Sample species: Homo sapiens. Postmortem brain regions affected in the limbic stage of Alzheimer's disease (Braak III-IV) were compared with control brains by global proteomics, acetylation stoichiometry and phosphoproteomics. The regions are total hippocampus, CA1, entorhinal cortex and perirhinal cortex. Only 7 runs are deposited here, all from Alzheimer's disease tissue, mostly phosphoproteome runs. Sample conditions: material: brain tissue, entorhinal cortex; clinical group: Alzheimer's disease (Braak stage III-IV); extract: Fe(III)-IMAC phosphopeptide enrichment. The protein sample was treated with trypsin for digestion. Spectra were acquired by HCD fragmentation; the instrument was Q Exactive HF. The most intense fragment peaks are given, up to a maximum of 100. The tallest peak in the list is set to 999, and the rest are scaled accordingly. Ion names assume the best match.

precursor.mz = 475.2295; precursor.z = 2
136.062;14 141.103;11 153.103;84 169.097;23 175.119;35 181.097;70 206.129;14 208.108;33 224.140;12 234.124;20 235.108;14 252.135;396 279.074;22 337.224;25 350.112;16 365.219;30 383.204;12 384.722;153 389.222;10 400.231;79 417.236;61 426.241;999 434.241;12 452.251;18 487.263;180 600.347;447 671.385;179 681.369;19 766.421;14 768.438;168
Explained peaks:
141.103: internal PA-CO
169.097: internal PA
175.119: y1+
181.097: b2-H3PO4+
252.135: b3-H3PO4+
279.074: b2+
350.112: b3+
365.219: b4-H3PO4+
383.204: y3-NH3+
384.722: y7++
400.231: y3+
426.241: precursor-H3PO4++
452.251: b5-H3PO4+
487.263: y4+
600.347: y5+
671.385: y6+
768.438: y7+
Peptide call: T[Phospho]PALSPQR, high, 99%
Modified residues: phosphorylation on T1
Molecular formula: C37H65N12O15P
Share of listed intensity explained: 89%
Bond coverage: 6 of 7
Protein: Synapsin-2 (SYN2, Q92777)
Taxon: Homo sapiens
Residues whose order the peaks leave open: P6-Q7